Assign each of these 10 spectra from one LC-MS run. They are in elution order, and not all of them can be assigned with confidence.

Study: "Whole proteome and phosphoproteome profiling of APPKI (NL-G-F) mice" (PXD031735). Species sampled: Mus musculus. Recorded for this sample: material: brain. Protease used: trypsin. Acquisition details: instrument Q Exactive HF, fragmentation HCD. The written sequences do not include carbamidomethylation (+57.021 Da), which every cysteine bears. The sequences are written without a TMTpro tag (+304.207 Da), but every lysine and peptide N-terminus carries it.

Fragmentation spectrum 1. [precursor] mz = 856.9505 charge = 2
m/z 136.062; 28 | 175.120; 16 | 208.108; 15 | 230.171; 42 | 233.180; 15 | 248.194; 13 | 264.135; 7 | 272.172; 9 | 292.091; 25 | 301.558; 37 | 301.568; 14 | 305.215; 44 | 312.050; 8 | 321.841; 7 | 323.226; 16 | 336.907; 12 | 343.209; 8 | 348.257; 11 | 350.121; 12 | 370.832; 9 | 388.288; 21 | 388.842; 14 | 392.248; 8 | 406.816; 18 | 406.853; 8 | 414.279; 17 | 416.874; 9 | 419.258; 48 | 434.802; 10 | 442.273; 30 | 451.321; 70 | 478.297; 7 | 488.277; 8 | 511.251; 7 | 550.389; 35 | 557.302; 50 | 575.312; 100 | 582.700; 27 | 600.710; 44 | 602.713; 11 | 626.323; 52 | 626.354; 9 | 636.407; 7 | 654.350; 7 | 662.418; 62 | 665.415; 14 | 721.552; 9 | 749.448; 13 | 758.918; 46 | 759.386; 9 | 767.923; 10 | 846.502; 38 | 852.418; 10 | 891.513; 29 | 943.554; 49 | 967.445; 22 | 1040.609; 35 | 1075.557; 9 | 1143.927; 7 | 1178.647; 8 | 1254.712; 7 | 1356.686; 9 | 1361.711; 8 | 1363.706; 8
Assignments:
whole tag: 305.215
b1: 419.258
y1: 451.321
a2: 478.297
b2-H2O: 488.277
b3-H3PO4: 575.312
y3: 662.418
y4: 749.448
y5: 846.502
y6: 943.554
y7: 1040.609
Candidate: NSS[Phospho]PPPSPNK (fairly confident, 85%) or NS[Phospho]SPPPSPNK (doubtful, 15%)
Localization is not certain.
Calculated monoisotopic mass: 1711.8791 Da

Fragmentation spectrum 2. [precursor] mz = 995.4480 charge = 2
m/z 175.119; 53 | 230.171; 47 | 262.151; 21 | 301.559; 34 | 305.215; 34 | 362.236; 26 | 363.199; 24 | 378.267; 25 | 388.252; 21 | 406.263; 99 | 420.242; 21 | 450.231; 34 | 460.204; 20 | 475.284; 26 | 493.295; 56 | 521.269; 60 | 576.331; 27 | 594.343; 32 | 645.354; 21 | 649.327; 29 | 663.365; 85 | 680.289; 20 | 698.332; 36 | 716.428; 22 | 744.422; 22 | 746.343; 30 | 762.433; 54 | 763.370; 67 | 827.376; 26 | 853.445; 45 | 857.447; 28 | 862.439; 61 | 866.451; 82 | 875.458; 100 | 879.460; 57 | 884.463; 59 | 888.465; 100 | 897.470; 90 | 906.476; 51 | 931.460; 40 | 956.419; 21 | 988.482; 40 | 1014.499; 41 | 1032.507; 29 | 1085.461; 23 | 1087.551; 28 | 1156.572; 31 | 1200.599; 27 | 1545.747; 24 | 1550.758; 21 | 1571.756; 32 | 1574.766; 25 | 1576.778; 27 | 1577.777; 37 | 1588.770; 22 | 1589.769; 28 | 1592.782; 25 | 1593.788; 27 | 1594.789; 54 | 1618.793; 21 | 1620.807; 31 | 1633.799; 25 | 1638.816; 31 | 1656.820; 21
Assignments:
y1: 175.119
y2: 262.151
whole tag: 305.215
y3: 363.199
a1: 378.267
b1: 406.263
y4: 450.231
b2-H2O: 475.284
b2: 493.295
y5: 521.269
b3-H2O: 576.331
b3: 594.343
y6: 649.327
b4-H3PO4: 663.365
y7-NH3: 746.343
b5-H3PO4: 762.433
y7: 763.370
y8: 862.439
y9-H3PO4: 931.460
y10-H3PO4: 1032.507
Candidate: TSTS[Phospho]VTS[Phospho]VNQASTSR (fairly confident, 90%) or TSTS[Phospho]VT[Phospho]SVNQASTSR (doubtful, 5%)
Localization is not certain.
Calculated monoisotopic mass: 1988.8778 Da

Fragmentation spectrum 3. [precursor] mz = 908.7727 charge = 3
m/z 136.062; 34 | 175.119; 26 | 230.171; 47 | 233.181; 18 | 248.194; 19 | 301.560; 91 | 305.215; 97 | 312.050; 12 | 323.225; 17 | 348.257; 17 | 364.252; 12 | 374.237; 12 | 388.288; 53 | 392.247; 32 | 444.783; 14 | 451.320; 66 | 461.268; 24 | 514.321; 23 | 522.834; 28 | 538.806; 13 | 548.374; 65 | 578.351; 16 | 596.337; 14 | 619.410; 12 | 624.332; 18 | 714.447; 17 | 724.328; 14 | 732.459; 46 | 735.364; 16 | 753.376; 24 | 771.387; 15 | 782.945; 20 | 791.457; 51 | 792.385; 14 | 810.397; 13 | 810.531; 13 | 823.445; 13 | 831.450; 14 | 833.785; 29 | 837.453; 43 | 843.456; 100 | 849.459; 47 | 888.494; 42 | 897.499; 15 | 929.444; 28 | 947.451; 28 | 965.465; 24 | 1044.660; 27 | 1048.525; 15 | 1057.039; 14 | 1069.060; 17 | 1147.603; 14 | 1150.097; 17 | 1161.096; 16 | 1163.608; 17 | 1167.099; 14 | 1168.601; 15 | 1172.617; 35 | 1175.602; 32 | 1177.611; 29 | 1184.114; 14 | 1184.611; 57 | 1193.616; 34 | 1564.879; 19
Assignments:
whole tag: 305.215
a1: 364.252
b1: 392.247
y5++: 444.783
y1: 451.320
b2-H3PO4: 461.268
y6-NH3++: 514.321
y6++: 522.834
y2: 548.374
y7-H2O++: 578.351
b3-H3PO4: 624.332
y4-H2O: 714.447
y4: 732.459
b4-H3PO4: 753.376
y11-H3PO4++: 791.457
b5-H3PO4: 810.397
y13-H3PO4++: 888.494
b6-H3PO4: 947.451
y6: 1044.660
Candidate: SS[Phospho]YEGHPLS[Phospho]EERRPSPK (tentative, 40%) or SS[Phospho]YEGHPLSEERRPS[Phospho]PK (doubtful, 35%) or S[Phospho]SYEGHPLS[Phospho]EERRPSPK (doubtful, 15%) or S[Phospho]SYEGHPLSEERRPS[Phospho]PK (doubtful, 10%)
Localization is not certain.

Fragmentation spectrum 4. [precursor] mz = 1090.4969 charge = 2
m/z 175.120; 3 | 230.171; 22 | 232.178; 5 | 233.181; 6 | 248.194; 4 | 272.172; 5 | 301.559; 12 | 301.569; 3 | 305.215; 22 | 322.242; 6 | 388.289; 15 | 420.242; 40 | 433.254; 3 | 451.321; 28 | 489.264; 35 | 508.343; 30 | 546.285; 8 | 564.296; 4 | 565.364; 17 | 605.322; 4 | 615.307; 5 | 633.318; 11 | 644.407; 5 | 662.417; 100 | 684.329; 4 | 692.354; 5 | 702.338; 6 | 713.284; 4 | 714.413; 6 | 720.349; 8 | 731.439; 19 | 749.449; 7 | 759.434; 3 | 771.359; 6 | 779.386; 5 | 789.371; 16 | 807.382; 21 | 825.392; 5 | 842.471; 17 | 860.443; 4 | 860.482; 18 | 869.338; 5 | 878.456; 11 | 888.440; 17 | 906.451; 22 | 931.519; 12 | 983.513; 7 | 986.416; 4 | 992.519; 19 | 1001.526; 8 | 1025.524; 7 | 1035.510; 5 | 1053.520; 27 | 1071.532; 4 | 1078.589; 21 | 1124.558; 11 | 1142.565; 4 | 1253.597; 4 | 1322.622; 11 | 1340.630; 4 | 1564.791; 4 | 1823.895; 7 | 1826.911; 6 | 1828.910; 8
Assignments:
whole tag: 305.215
b1: 420.242
y1: 451.321
b2-H3PO4: 489.264
y2: 508.343
b3-H3PO4: 546.285
y3: 565.364
b4-H3PO4: 633.318
y4-H2O: 644.407
y4: 662.417
b4-H2O: 713.284
b5-H3PO4: 720.349
y5-H3PO4: 731.439
b6-H3PO4: 807.382
y6-H3PO4: 860.482
b7-H3PO4: 906.451
y7-H3PO4: 931.519
b7-H2O: 986.416
b8-H3PO4: 1053.520
y8-H3PO4: 1078.589
b9-H3PO4: 1124.558
b10-H3PO4: 1253.597
Candidate: DS[Phospho]GSSSVFAES[Phospho]PGGK (tentative, 60%) or DSGS[Phospho]SSVFAES[Phospho]PGGK (doubtful, 25%) or DSGSS[Phospho]SVFAES[Phospho]PGGK (doubtful, 10%)
Localization is not certain.

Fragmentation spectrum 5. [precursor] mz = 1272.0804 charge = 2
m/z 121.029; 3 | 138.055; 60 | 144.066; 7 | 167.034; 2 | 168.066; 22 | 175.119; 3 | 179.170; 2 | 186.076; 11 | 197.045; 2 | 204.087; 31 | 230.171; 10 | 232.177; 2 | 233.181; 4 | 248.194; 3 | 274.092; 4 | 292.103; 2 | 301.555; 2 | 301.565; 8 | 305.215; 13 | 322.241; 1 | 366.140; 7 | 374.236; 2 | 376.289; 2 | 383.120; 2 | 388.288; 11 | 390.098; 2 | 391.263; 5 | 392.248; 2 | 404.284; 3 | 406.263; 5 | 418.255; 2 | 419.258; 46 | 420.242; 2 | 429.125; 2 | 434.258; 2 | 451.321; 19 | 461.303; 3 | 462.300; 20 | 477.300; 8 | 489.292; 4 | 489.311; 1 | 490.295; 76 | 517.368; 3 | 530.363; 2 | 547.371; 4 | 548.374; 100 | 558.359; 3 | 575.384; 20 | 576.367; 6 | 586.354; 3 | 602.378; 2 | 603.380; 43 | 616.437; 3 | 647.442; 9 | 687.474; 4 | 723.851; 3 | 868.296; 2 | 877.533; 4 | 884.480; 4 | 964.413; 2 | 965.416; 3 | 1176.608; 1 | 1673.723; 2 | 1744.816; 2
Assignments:
whole tag: 305.215
a1: 391.263
b1: 419.258
y1: 451.321
a2: 462.300
b2: 490.295
y2-H2O: 530.363
y2: 548.374
a3: 575.384
b3-NH3: 586.354
b3: 603.380
y3: 647.442
y5: 877.533
b6-H3PO4: 884.480
y8-H3PO4: 1176.608
Candidate: NAIPS[Phospho]DSEADS[Phospho]DTEVPK (leaning, 70%) or NAIPSDS[Phospho]EADS[Phospho]DTEVPK (doubtful, 15%) or NAIPS[Phospho]DS[Phospho]EADSDTEVPK (doubtful, 10%)
Localization is not certain.

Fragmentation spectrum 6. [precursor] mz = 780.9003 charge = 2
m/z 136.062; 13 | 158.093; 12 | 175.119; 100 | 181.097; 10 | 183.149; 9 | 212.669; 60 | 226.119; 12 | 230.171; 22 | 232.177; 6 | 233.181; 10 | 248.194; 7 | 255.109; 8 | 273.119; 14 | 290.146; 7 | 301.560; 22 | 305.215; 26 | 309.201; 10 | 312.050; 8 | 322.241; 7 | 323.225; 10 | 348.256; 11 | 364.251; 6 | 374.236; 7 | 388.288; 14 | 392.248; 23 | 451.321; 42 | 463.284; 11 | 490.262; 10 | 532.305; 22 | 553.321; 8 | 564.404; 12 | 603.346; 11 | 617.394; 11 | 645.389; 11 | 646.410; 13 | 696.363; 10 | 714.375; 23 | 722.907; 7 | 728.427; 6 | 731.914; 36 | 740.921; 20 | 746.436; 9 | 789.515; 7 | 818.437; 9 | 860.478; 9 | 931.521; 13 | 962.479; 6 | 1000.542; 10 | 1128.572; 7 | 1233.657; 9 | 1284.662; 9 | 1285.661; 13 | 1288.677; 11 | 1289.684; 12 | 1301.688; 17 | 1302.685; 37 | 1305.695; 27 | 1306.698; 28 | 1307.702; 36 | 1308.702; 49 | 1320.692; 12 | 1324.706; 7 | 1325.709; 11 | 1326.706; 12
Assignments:
y1-NH3: 158.093
y1: 175.119
y2-NH3: 273.119
y2: 290.146
whole tag: 305.215
a1: 364.251
b1: 392.248
b2: 463.284
y4: 490.262
b3-H3PO4: 532.305
y5: 603.346
b4-H3PO4: 645.389
p-H3PO4++: 731.914
b5-H3PO4: 746.436
y7: 818.437
b6-H3PO4: 860.478
y8: 931.521
y9-H3PO4: 1000.542
Candidate: SAS[Phospho]ITNLSLDR (confident, 99%)
Calculated monoisotopic mass: 1559.7881 Da

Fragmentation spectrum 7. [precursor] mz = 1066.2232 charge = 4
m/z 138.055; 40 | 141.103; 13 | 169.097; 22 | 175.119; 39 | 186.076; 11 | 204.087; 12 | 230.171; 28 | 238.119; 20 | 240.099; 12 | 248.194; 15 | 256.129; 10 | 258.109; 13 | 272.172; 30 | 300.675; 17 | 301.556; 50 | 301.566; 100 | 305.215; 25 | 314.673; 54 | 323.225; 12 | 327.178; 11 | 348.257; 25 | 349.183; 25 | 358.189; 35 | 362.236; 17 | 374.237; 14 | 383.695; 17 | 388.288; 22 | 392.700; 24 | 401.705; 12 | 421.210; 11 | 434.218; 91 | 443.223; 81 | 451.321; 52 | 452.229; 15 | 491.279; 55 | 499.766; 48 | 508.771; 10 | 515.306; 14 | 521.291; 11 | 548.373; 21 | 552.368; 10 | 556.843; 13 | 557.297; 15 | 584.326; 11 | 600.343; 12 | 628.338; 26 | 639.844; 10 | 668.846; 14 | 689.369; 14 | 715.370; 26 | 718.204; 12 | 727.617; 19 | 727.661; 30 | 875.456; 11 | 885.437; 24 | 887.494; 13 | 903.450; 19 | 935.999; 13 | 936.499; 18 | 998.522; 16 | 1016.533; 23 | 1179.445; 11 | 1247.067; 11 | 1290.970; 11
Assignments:
int(PA-CO): 141.103
int(PA): 169.097
y1: 175.119
int(PAS-H2O): 238.119
int(PAS): 256.129
whole tag: 305.215
b3++: 314.673
b4-H2O++: 349.183
b4++: 358.189
b1: 362.236
b5-H2O++: 392.700
b5++: 401.705
b6-H2O++: 443.223
b6++: 452.229
b2: 491.279
b7-H2O++: 499.766
b7++: 508.771
y4: 515.306
b8++: 557.297
y5-H2O: 584.326
a3: 600.343
b3: 628.338
y6: 689.369
b4: 715.370
a6: 875.456
b6-H2O: 885.437
b6: 903.450
b7-H2O: 998.522
b7: 1016.533
Candidate: GEHSSTLPAST[Phospho]PSYTSGTS[Phospho]PTSLSSLEEDSDSSPSRR (doubtful, 10%) or GEHSSTLPAS[Phospho]T[Phospho]PSYTSGTSPTSLSSLEEDSDSSPSRR (doubtful, 5%) or GEHSSTLPAST[Phospho]PSYTSGTSPTSLSSLEEDS[Phospho]DSSPSRR (doubtful, 5%) or GEHSSTLPAS[Phospho]TPSYTSGTS[Phospho]PTSLSSLEEDSDSSPSRR (doubtful, 5%) or another sequence or form (leaning, 75%)
Localization is not certain.

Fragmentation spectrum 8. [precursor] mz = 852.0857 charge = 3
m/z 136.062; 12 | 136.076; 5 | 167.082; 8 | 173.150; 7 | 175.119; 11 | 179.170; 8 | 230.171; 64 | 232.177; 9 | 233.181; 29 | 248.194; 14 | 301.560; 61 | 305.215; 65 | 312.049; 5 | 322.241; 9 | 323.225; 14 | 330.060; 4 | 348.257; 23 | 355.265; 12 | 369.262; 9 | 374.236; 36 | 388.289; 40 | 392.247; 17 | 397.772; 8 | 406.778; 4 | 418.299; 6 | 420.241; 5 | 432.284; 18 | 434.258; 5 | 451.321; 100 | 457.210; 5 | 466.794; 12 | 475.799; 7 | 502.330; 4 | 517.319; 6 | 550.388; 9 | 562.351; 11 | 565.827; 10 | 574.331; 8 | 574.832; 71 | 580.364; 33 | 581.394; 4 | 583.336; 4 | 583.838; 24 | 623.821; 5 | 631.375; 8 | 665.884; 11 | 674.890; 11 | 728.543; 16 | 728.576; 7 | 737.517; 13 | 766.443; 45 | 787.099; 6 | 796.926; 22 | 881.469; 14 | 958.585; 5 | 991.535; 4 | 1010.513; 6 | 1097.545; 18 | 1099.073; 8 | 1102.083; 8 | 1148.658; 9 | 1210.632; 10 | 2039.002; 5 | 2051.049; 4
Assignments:
whole tag: 305.215
b1++: 369.262
b2++: 397.772
b3-H3PO4++: 432.284
y1: 451.321
b4-H3PO4++: 475.799
y2-H2O: 562.351
y2: 580.364
b6-H3PO4++: 623.821
b1: 737.517
y3: 766.443
y4: 881.469
y5: 1010.513
y6: 1097.545
y7: 1210.632
Candidate: KGS[Phospho]ST[Phospho]DISEDWEK (fairly confident, 85%) or KGS[Phospho]S[Phospho]TDISEDWEK (doubtful, 10%)
Localization is not certain.
Calculated monoisotopic mass: 2553.2223 Da

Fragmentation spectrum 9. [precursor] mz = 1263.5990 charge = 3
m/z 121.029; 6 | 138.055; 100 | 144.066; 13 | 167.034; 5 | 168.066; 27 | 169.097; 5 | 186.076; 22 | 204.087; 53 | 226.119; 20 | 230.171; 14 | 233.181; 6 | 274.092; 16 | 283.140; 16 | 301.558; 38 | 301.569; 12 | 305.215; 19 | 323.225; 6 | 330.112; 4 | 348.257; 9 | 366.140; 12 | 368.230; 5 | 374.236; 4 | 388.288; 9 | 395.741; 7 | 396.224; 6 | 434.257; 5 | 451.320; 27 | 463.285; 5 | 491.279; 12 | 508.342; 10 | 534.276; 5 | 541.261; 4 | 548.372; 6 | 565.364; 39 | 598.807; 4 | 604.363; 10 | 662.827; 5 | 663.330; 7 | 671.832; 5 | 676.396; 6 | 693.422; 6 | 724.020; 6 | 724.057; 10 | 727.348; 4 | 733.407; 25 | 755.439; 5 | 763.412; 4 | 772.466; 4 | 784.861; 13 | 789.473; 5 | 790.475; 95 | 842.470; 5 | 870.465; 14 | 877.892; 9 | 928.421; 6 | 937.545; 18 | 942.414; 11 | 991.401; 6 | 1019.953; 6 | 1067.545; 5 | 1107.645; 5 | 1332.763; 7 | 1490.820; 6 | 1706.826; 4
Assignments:
int(PQ): 226.119
int(PQG): 283.140
whole tag: 305.215
y5++: 395.741
int(PQGL): 396.224
y1: 451.320
a2: 463.285
b2: 491.279
y2: 508.342
b7-H3PO4++: 534.276
y3: 565.364
b3: 604.363
b9-H3PO4++: 662.827
b9-H3PO4++ 13C: 663.330
y4-NH3: 676.396
y4: 693.422
b10-H3PO4++: 727.348
b4: 733.407
b11-H3PO4++: 784.861
y5: 790.475
a5: 842.470
b5: 870.465
b13-H3PO4++: 877.892
y6: 937.545
b14-H3PO4++: 942.414
b14++: 991.401
b7-H3PO4: 1067.545
y8: 1107.645
y10: 1332.763
y12: 1490.820
Candidate: GELEHS[Phospho]QQEEDGEEAM[Oxidation]VGTPQGLFPQGGK (confident, 99%)
Calculated monoisotopic mass: 3787.7534 Da

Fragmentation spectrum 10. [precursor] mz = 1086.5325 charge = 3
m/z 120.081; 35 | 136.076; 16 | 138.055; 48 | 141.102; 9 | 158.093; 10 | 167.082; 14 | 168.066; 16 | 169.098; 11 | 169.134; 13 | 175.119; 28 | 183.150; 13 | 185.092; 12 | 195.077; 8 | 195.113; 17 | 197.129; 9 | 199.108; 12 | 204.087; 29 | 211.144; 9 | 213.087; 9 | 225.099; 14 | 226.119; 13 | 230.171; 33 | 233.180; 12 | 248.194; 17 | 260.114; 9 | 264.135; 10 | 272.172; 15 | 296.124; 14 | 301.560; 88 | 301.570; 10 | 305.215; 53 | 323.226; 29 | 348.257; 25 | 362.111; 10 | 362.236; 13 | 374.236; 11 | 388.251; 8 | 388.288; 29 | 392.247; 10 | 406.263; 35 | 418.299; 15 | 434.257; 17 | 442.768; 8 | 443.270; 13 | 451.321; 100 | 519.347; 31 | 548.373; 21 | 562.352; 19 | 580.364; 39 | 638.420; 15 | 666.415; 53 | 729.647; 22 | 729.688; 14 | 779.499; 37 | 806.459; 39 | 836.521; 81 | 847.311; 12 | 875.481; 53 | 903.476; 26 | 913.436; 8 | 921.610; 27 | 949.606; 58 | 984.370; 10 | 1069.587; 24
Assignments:
immonium F: 120.081
int(AP-CO): 141.102
int(AP): 169.098
int(IP-CO): 183.150
int(PD-CO): 185.092
int(PP): 195.113
int(IP): 211.144
int(PD): 213.087
int(HS): 225.099
whole tag: 305.215
int(PPS[Phospho]): 362.111
b1: 406.263
y1: 451.321
b2: 519.347
y2-H2O: 562.352
y2: 580.364
a3: 638.420
b3: 666.415
b4: 779.499
y4: 806.459
b5: 836.521
y5-H3PO4: 875.481
a6: 921.610
b6: 949.606
y7-H3PO4: 1069.587
Candidate: TLFLGIPDENFEDHSAPPS[Phospho]PEEK (confident, 98%)
Calculated monoisotopic mass: 3256.5826 Da